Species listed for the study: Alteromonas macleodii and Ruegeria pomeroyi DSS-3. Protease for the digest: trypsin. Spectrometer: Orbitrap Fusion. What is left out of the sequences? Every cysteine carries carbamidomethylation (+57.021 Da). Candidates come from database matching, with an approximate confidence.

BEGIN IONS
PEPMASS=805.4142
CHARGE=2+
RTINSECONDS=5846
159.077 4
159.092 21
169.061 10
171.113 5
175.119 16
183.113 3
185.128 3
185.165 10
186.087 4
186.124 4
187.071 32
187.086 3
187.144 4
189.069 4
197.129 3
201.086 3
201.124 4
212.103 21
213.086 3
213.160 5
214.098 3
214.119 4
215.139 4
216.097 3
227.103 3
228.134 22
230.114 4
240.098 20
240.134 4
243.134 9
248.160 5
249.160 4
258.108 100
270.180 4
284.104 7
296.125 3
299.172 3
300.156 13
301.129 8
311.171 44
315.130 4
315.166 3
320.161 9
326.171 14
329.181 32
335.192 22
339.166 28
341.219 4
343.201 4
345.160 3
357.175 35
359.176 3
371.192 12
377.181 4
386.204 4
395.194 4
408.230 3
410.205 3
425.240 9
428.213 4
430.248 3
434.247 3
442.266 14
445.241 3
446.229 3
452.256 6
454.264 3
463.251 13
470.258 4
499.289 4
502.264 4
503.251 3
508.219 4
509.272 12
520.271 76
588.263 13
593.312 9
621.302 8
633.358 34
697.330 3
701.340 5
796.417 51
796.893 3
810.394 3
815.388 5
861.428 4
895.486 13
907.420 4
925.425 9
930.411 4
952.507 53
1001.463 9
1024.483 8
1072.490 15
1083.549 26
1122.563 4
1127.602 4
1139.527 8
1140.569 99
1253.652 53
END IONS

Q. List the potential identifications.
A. EGAVLGMGVYIGQSTK
P(correct): 0.99

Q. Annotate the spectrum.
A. 248.160 -> y2, 335.192 -> y3, 463.251 -> y4, 520.271 -> y5, 633.358 -> y6, 796.417 -> y7, 895.486 -> y8, 952.507 -> y9, 1083.549 -> y10, 1140.569 -> y11, 1253.652 -> y12, 187.071 -> b2, 258.108 -> b3, 357.175 -> b4, 470.258 -> b5, 445.241 -> y4-H2O, 502.264 -> y5-H2O, 1122.563 -> y11-H2O, 169.061 -> b2-H2O, 240.098 -> b3-H2O, 339.166 -> b4-H2O, 509.272 -> b6-H2O, 697.330 -> b8-H2O, 159.077 -> a2, 230.114 -> a3, 329.181 -> a4, 442.266 -> a5, 171.113 -> internal AV, 185.165 -> internal VL-CO, 186.087 -> internal GQ, 189.069 -> internal GM, 213.160 -> internal VL, 216.097 -> internal QS, 228.134 -> internal GAV, 270.180 -> internal VLG, 299.172 -> internal IGQ, 320.161 -> internal GVY, 341.219 -> internal GAVL, 345.160 -> internal GMGV, 359.176 -> internal LGMG, 386.204 -> internal IGQS

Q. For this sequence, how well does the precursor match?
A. The m/z calculates to 805.4163, so the error is -2.7 ppm.

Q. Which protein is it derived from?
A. 2,3,4,5-tetrahydropyridine-2,6-dicarboxylate N-succinyltransferase (dapD, Q5LN75, Ruegeria pomeroyi), residues 202 to 217.

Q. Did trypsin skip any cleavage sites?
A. None present.

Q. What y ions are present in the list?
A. y2, y3, y4, y5, y6, y7, y8, y9, y10, y11 and y12.